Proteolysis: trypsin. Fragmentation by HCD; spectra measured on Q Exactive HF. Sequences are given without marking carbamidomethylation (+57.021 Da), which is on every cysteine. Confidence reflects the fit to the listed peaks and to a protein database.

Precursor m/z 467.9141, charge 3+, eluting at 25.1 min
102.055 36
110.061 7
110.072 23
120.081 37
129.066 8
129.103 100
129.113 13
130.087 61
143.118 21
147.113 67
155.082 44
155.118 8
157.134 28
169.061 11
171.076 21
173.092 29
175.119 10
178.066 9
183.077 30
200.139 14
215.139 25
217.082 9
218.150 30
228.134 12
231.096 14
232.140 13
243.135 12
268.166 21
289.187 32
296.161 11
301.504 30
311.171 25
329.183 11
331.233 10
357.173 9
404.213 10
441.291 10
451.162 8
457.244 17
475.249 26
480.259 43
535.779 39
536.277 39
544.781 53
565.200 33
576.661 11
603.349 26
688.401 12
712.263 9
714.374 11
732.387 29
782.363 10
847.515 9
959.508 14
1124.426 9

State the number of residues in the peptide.
It has 14 residues.

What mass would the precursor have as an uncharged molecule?
The value is 1400.720 Da, the product of (m/z − 1.00728) and 3.

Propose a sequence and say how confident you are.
{"EAIEGGIEKADAAK": "99%"}

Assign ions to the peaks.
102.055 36 a1
110.061 7 none
110.072 23 none
120.081 37 none
129.066 8 none
129.103 100 y1-H2O
129.113 13 none
130.087 61 y1-NH3
143.118 21 none
147.113 67 y1
155.082 44 none
155.118 8 none
157.134 28 none
169.061 11 none
171.076 21 none
173.092 29 a2
175.119 10 none
178.066 9 none
183.077 30 b2-H2O
200.139 14 y2-H2O
215.139 25 internal IE-CO
217.082 9 none
218.150 30 y2
228.134 12 internal GGI
231.096 14 none
232.140 13 none
243.135 12 internal IE
268.166 21 none
289.187 32 y3
296.161 11 b3-H2O
301.504 30 none
311.171 25 internal EKA-H2O
329.183 11 internal EKA
331.233 10 none
357.173 9 none
404.213 10 y4
441.291 10 none
451.162 8 none
457.244 17 y5-H2O
475.249 26 y5
480.259 43 y10++
535.779 39 y11-H2O++
536.277 39 y11-NH3++
544.781 53 y11++
565.200 33 none
576.661 11 none
603.349 26 y6
688.401 12 none
712.263 9 none
714.374 11 y7-H2O
732.387 29 y7
782.363 10 none
847.515 9 none
959.508 14 y10
1124.426 9 none

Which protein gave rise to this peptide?
ATP synthase subunit b (atpF, A0ABY6IEN9), residues 54 to 67.

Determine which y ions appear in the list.
y1, y2, y3, y4, y5, y6, y7, y10 and y11.